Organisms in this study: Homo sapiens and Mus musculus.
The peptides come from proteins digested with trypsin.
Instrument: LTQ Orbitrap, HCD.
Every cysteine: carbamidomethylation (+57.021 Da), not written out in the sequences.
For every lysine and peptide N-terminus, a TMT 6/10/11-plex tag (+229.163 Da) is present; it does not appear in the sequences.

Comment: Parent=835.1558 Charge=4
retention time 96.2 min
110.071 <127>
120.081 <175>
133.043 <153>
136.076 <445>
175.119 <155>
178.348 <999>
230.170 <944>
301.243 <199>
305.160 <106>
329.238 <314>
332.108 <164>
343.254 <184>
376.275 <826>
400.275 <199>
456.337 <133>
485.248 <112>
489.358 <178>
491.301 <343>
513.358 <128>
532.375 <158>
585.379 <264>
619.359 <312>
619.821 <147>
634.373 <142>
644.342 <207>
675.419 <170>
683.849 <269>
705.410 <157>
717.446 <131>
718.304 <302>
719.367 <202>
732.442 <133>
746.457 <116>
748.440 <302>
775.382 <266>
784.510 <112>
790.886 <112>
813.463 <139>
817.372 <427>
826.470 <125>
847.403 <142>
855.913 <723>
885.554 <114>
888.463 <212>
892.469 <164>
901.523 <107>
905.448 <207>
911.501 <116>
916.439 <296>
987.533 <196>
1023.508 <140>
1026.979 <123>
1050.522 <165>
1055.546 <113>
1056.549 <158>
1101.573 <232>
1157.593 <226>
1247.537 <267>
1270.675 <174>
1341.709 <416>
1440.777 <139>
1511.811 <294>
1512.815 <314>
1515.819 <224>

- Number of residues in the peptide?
  The peptide is 25 residues long.

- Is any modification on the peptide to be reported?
  No, nothing to report.

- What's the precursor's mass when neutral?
  The expression (m/z − 1.00728) × 4 evaluates to 3336.594 Da.

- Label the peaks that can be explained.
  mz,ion
376.275,y1 +K
491.301,y2 +D
619.359,y3 +Q
732.442,y4 +L
892.469,y5 +C
1023.508,y6 +M
644.342,b4
775.382,b5 +M
888.463,b6 +L
987.533,b7 +V
1101.573,b8 +N
619.821,b9²⁺ +H
683.849,b10²⁺ +Q
719.367,b11²⁺ +A
855.913,b14²⁺ +TGD
905.448,b15²⁺ +V
847.403,b14-NH3²⁺
1026.979,b17-H2O²⁺
110.071,immonium H
133.043,immonium C(cam)
230.170,whole tag

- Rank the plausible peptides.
    DEAVMLVNHQATGDVCTLMMCLQDK | very strong, 99%
Likely interfering peptide: VALTGLTVAEYFR [z=2] - y1 175.119, b2 400.275, y3 485.248, b3 513.358, b6 784.510, b7 885.554, y9 1055.546